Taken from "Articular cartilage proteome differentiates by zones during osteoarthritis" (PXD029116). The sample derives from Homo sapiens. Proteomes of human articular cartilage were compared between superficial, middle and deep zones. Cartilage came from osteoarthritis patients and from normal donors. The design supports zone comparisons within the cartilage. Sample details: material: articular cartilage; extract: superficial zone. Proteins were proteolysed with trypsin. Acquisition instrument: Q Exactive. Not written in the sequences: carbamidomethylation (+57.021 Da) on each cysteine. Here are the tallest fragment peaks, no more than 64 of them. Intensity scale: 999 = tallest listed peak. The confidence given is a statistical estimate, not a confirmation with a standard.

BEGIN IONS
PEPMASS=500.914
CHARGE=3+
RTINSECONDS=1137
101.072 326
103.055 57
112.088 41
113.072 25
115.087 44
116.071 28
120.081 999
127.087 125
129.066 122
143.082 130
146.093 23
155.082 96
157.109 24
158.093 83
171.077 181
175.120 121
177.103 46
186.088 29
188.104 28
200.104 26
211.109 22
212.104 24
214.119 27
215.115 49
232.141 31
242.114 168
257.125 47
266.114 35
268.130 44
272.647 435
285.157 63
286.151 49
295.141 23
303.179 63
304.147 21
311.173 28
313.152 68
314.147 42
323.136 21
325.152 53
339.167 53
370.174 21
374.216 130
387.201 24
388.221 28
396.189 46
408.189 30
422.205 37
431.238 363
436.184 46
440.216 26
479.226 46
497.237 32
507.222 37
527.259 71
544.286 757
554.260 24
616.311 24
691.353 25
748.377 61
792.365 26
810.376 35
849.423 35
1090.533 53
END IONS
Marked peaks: 175.120 is y1 +R, 232.141 is y2 +G, 303.179 is y3 +A, 374.216 is y4 +A, 431.238 is y5 +G, 544.286 is y6 +P(ox), 272.647 is y6^2, 691.353 is y7 +F, 748.377 is y8 +G, 849.423 is y9 +T, 1090.533 is y12 +P(ox)GA, 129.066 is b2 +GA, 257.125 is b3 +Q, 314.147 is b4 +G, 810.376 is b10, 157.109 is y1-H2O, 158.093 is y1-NH3, 215.115 is y2-NH3, 286.151 is y3-NH3, 527.259 is y6-NH3, 507.222 is b6-NH3, 792.365 is b10-H2O, 101.072 is a2, 115.087 is int(AA-CO), 127.087 is int(GP-CO), 143.082 is int(AA), 155.082 is int(GP), 171.077 is int(P(ox)G), 186.088 is int(QG), 200.104 is int(AQ), 211.109 is int(PP(ox)), 242.114 is int(P(ox)GA), 268.130 is int(GPP(ox)), 313.152 is int(P(ox)GAA), 325.152 is int(GPP(ox)G), 339.167 is int(PP(ox)GA), 370.174 is int(P(ox)GAAG), 396.189 is int(QGPP(ox)), 440.216 is int(PP(ox)GAT), 497.237 is int(PP(ox)GATG), 112.088 is imm. R-NH3, 120.081 is imm. F
Assignment: GAQGPP(ox)GATGFP(ox)GAAGR
Assignment confidence: fair
Measured neutral mass: 1499.720 Da